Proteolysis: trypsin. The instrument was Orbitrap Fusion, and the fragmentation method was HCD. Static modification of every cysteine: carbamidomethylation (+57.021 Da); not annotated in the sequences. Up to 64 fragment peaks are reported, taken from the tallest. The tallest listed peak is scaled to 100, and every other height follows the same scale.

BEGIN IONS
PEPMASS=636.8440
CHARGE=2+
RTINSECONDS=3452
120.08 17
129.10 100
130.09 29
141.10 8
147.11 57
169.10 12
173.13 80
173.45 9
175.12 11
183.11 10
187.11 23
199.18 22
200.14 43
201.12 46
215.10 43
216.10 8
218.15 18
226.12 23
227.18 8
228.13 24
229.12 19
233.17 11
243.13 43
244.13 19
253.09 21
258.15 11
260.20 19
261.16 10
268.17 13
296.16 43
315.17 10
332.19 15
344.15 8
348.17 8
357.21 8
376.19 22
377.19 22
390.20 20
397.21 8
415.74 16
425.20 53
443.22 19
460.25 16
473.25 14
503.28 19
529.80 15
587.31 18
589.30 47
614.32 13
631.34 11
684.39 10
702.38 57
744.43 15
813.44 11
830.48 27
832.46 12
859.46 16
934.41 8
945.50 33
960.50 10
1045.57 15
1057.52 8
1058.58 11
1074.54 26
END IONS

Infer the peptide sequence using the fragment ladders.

Precursor record: m/z 636.8440 | charge 2+ | neutral mass 1271.673 Da.

y ions: C-terminus first, starting mass water plus a proton (19.018):
y1 147.11: +128.09 = K
y2 218.15: +71.04 = A
y3 332.19: +114.04 = N
y4 460.25: +128.06 = Q
y5 589.30: +129.05 = E
y6 702.38: +113.08 = L/I
y7 830.48: +128.10 = K
y8 945.50: +115.02 = D
y9 1058.58: +113.08 = L/I
Remaining mass between the last y ion and MH+: 214.10 = a gap that may be D + V (this step gives no order)

From a start of one proton (1.007), the b ions read from the N-terminal end:
b2 215.10: +214.09 = a gap that may be D + V (this step gives no order)
b 684.39: +469.29 = residues not identified by this step
b 813.44: +129.05 = E

Partial sequence: <gap 214.09>LDKLEQNAK. Mass does not tell L from I, so L stands for either.

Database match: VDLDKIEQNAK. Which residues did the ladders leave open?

VD accounts for the 214.09 gap (calc. 214.095).
The peptide's calculated mass is 1271.672 Da.

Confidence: almost certain, 99%
Labelled peaks: 147.11 (y1), 218.15 (y2), 332.19 (y3), 460.25 (y4), 589.30 (y5), 702.38 (y6), 830.48 (y7), 415.74 (y7^2+), 945.50 (y8), 473.25 (y8^2+), 1058.58 (y9), 529.80 (y9^2+), 587.31 (y10^2+), 215.10 (b2), 684.39 (b6), 813.44 (b7), 129.10 (y1-H2O), 130.09 (y1-NH3), 200.14 (y2-H2O), 201.12 (y2-NH3), 315.17 (y3-NH3), 425.20 (b4-H2O), 187.11 (a2), 229.12 (int(DL)), 243.13 (int(IE)), 244.13 (int(DK)), 344.15 (int(DLD)), 357.21 (int(LDK))